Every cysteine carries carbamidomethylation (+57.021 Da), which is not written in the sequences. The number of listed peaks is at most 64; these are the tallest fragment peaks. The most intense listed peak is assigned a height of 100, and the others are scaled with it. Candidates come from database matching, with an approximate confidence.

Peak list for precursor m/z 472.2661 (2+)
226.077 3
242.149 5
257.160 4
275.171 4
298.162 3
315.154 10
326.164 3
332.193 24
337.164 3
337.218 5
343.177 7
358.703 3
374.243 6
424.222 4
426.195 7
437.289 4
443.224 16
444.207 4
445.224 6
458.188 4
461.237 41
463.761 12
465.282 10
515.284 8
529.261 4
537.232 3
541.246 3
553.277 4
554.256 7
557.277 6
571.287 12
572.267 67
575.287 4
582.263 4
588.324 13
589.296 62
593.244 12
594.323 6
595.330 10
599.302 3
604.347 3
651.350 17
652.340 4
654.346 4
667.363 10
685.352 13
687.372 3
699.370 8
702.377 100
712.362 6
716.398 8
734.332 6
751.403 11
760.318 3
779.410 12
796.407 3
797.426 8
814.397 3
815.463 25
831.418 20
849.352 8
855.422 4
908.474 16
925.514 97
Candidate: QLLQEGQK - 99%
Chemical formula: C40H70N12O14 | Calculated mass: 942.5134 Da | Intensity explained: 55% | Bonds covered: 7 of 7 | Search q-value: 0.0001 | Source protein: Alginate export (SAMN05444388_102158, A0A1M5ILD4) | Protein's organism: Flavobacterium johnsoniae | Order not shown by the fragments: none
Matched peaks: 242.149 (b2+) | 257.160 (y2-H2O+) | 275.171 (y2+) | 332.193 (y3+) | 337.218 (b3-H2O+) | 343.177 (y6-NH3++) | 443.224 (y4-H2O+) | 444.207 (y4-NH3+) | 461.237 (y4+) | 465.282 (b4-H2O+) | 571.287 (y5-H2O+) | 572.267 (y5-NH3+) | 589.296 (y5+) | 594.323 (b5-H2O+) | 651.350 (b6-H2O+) | 652.340 (b6-NH3+) | 685.352 (y6-NH3+) | 702.377 (y6+) | 779.410 (b7-H2O+) | 797.426 (b7+) | 815.463 (y7+)

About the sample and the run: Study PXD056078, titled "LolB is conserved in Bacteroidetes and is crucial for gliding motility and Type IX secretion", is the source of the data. Sample source (organism): Flavobacterium johnsoniae. Protease for the digest: trypsin. The instrument used was timsTOF Pro.